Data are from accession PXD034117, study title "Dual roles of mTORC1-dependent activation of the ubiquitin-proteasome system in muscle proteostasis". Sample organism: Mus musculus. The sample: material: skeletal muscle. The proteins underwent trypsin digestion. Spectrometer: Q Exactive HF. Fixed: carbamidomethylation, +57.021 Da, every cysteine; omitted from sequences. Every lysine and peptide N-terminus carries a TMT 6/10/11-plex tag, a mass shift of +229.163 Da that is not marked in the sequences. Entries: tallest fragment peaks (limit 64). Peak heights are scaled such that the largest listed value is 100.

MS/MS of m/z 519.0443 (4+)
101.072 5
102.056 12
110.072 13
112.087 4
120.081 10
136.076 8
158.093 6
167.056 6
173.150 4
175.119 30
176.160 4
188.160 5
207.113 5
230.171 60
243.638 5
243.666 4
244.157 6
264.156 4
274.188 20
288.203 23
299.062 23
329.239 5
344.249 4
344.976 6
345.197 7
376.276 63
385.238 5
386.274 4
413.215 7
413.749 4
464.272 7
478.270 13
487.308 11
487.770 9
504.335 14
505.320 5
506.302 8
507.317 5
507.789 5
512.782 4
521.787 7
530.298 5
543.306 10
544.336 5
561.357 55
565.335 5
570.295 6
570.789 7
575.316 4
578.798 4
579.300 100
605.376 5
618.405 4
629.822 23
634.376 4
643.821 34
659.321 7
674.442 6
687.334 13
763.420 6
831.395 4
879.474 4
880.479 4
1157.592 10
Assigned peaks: 376.276 is y1 +K; 504.335 is y2 +Q; 561.357 is y3 +G; 674.442 is y4 +I; 386.274 is b1 +R; 385.238 is b4++ +HVF; 413.749 is b5++ +G; 478.270 is b6++ +E; 521.787 is b7++ +S; 1157.592 is b8 +D; 579.300 is b8++; 643.821 is b9++ +E; 487.308 is y2-NH3; 244.157 is y2-NH3++; 544.336 is y3-NH3; 507.789 is y7-NH3++; 505.320 is b2-H2O; 506.302 is b2-NH3; 605.376 is b3-NH3; 512.782 is b7-H2O++; 570.295 is b8-H2O++; 570.789 is b8-NH3++; 101.072 is Imm-Q; 102.056 is Imm-E; 110.072 is Imm-H; 112.087 is Imm-R-NH3; 120.081 is Imm-F; 230.171 is intact tag
Ranked matches: {"RHVFGESDELIGQK": "99%"}
Mods: only the fixed ones
Elemental formula: C86[13C]8H151N23[15N]2O27
Precursor error: +2.9 ppm
Explained intensity: 62%
Bond coverage: 11 of 13
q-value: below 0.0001
Species: Mus musculus
Neutral mass: 2072.148 Da